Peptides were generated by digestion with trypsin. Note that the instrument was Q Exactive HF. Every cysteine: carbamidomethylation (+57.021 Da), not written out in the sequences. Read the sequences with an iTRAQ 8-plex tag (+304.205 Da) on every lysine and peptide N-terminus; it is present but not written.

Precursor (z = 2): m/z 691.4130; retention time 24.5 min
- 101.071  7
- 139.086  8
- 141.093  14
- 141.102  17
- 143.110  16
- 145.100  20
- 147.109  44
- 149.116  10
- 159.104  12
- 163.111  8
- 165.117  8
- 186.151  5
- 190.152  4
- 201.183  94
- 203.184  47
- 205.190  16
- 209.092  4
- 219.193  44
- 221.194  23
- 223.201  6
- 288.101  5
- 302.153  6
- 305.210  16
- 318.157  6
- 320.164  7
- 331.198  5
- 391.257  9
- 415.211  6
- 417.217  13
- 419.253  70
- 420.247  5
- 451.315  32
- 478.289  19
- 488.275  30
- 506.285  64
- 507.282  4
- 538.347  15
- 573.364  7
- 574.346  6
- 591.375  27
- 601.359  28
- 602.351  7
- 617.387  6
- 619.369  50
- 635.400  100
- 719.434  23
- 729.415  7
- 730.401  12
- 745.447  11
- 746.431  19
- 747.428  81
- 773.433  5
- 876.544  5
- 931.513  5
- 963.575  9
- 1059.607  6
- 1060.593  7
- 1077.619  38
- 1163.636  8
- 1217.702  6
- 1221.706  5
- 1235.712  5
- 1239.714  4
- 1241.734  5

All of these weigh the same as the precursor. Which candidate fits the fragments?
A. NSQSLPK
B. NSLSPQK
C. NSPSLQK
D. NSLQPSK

NSLQPSK, choice D.

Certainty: 99%
Peak annotations:
451.315,y1
538.347,y2
635.400,y3
876.544,y5
963.575,y6
419.253,b1
506.285,b2
619.369,b3
747.428,b4
931.513,b6
617.387,y3-18
745.447,y4-18
746.431,y4-17
488.275,b2-18
601.359,b3-18
729.415,b4-18
730.401,b4-17
391.257,a1
478.289,a2
591.375,a3
719.434,a4
101.071,immonium Q
305.210,tag ion